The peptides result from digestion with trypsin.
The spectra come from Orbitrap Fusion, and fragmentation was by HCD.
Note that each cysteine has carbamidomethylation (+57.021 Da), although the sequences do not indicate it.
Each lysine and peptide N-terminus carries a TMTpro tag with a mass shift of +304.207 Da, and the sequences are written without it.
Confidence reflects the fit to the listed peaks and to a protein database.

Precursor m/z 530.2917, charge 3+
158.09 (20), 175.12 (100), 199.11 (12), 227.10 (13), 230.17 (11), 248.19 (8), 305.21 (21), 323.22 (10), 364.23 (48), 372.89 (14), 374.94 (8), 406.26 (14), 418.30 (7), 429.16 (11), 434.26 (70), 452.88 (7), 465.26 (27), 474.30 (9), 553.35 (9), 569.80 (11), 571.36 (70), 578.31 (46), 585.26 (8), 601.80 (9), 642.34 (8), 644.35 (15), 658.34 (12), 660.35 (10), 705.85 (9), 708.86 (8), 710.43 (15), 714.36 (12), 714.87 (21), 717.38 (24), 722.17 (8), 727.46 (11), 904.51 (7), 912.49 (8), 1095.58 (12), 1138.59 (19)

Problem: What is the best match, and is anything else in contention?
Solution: EPESDRPSLVR - 99%

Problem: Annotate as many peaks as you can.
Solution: 158.09 (y1-NH3+); 175.12 (y1+); 199.11 (internal PE-CO); 227.10 (internal PE); 305.21 (whole tag); 364.23 (y6++); 406.26 (a1+); 429.16 (internal PESD); 434.26 (b1+); 465.26 (y8++); 474.30 (y4+); 553.35 (y5-H2O+); 569.80 (y10-NH3++); 571.36 (y5+); 578.31 (y10++); 585.26 (internal PESDR); 601.80 (b8++); 642.34 (b3-H2O+); 658.34 (b9++); 660.35 (b3+); 710.43 (y6-NH3+); 727.46 (y6+); 912.49 (y8-NH3+); 1138.59 (y10-NH3+)

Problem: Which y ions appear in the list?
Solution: y1, y4, y5, y6, y8 and y10.

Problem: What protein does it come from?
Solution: Eukaryotic translation initiation factor 4E nuclear import factor 1 (Eif4enif1, A0A8I6A9M0), residues 105 to 115.

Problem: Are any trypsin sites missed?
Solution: No.